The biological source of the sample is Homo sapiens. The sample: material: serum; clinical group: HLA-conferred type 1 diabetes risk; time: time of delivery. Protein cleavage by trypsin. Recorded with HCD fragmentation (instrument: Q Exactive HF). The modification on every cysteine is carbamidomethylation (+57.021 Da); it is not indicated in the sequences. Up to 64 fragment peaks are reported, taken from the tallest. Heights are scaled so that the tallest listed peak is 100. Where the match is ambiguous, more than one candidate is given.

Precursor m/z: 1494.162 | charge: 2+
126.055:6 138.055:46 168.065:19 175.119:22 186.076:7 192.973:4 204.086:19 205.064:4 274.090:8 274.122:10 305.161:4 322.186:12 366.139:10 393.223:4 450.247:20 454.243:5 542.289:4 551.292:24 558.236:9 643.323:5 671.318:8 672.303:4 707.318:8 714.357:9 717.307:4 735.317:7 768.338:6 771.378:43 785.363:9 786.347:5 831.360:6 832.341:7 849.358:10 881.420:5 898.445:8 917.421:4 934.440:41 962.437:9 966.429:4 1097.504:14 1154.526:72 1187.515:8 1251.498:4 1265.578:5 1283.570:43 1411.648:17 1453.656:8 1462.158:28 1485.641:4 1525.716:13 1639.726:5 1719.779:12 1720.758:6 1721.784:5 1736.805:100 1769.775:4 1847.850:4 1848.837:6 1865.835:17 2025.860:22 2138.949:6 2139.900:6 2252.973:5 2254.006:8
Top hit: LCM(ox)GSGLNLCEPNNKEGYYGYTGAFR (99%)
Modifications: oxidation on M3
Molecular formula: C128H191N35O42S3
Cleavages seen: 20 of 25
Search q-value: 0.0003
Source protein: Serotransferrin (TF, P02787)
Precursor neutral mass: 2986.309 Da
Order not shown by the fragments: L1-C2, M3-L7
Fragment annotation: y15 at 1736.805 | y10 at 1154.526 | y11 at 1283.570 | y7 at 771.378 | y8 at 934.440 | p-CH4SO^2 at 1462.158 | y5 at 551.292 | y17 at 2025.860 | y1 at 175.119 | y4 at 450.247 | y12 at 1411.648 | y16 at 1865.835 | y9 at 1097.504 | y13 at 1525.716 | y2 at 322.186 | y15-NH3 at 1719.779 | b8 at 849.358 | b2 at 274.122 | b8-CH4SO at 785.363 | y6 at 714.357 | b9 at 962.437 | b6-CH4SO at 558.236 | a7 at 707.318 | b9-CH4SO at 898.445 | b11-CH4SO at 1187.515 | b7-CH4SO at 671.318 | b8-NH3 at 832.341 | b7 at 735.317 | y18 at 2138.949 | y16-NH3 at 1848.837 | b8-H2O at 831.360 | y14 at 1639.726 | y11-H2O at 1265.578 | y19 at 2252.973 | internal PNNK at 454.243 | b11 at 1251.498 | y16-H2O at 1847.850 | y3 at 393.223 | p-NH3^2 at 1485.641 | b7-H2O at 717.307 | y8-NH3 at 917.421 | y2-NH3 at 305.161 | internal M(ox)G at 205.064